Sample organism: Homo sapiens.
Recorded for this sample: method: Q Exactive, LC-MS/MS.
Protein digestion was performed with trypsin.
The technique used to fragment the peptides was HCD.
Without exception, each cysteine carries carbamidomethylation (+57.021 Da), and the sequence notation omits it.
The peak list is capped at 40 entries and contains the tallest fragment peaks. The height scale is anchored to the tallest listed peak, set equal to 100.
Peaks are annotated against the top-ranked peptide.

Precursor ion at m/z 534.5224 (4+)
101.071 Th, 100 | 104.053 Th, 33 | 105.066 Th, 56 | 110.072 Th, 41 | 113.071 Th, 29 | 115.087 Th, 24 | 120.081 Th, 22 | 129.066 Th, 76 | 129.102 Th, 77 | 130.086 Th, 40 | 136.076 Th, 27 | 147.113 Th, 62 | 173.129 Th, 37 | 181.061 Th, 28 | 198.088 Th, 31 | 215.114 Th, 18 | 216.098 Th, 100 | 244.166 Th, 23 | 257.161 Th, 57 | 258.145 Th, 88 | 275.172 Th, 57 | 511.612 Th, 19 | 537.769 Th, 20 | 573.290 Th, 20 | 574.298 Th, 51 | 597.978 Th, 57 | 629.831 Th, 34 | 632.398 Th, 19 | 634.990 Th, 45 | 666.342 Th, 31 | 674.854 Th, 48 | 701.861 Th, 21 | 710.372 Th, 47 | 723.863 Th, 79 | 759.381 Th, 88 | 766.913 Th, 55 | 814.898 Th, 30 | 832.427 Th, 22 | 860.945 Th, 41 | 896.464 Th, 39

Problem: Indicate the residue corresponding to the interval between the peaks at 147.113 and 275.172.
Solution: The peaks are 128.059 apart, matching glutamine (Q) with residue mass 128.059.

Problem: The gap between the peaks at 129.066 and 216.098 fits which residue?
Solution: The two peaks differ by 87.032; this matches serine (S), residue mass 87.032.

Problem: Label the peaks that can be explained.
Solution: 147.11: y1; 275.17: y2; 666.34: y5; 674.85: y11^2; 710.37: y12^2; 766.91: y13^2; 511.61: y13^3; 832.43: y14^2; 860.95: y15^2; 574.30: y15^3; 896.46: y16^2; 597.98: y16^3; 129.07: b2; 216.10: b3; 129.10: y1-18; 130.09: y1-17; 257.16: y2-18; 258.15: y2-17; 701.86: y12-17^2; 198.09: b3-18; 101.07: a2; 104.05: immonium M; 136.08: immonium Y

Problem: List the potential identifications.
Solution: GASQAGMLAPGTRRDIYDQK (secure)

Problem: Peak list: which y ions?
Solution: y1, y2, y5, y11, y12, y13, y14, y15 and y16.

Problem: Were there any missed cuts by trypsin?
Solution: 2 found, after R13 and R14.